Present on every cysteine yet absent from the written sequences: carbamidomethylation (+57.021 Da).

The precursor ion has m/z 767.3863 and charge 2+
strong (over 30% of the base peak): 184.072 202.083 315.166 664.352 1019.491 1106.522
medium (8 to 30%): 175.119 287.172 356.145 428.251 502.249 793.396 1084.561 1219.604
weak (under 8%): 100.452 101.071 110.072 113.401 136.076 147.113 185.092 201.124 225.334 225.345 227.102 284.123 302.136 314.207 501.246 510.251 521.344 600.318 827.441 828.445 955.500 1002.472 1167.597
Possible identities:
1) [+43.0058]-SALLSPEEPPASHR	90%
Formula: C65H104N20O23; Theoretical neutral mass: 1532.7583 Da; Explained intensity: 83%; Bond coverage: 7 of 13; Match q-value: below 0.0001; Observed mass: 1532.758 Da; Order taken from the database: S1-A2, P6-E7, P9-H13
Ion assignments: Imm-H = 110.072 | y1 = 175.119 | b2-H2O = 184.072 | internal SP = 185.092 | internal LS = 201.124 | b2 = 202.083 | internal PE = 227.102 | a3 = 287.172 | internal LLS = 314.207 | b3 = 315.166 | internal PEE = 356.145 | b4 = 428.251 | y9-H2O 2+ = 501.246 | y9 2+ = 510.251 | y6 = 664.352 | y7 = 793.396 | y9-NH3 = 1002.472 | y9 = 1019.491 | y10 = 1106.522 | y11 = 1219.604

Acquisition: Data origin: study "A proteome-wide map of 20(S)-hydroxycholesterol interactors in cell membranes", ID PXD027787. Taxon: Mus musculus. The proteins were cleaved with trypsin. Spectra were acquired by HCD fragmentation.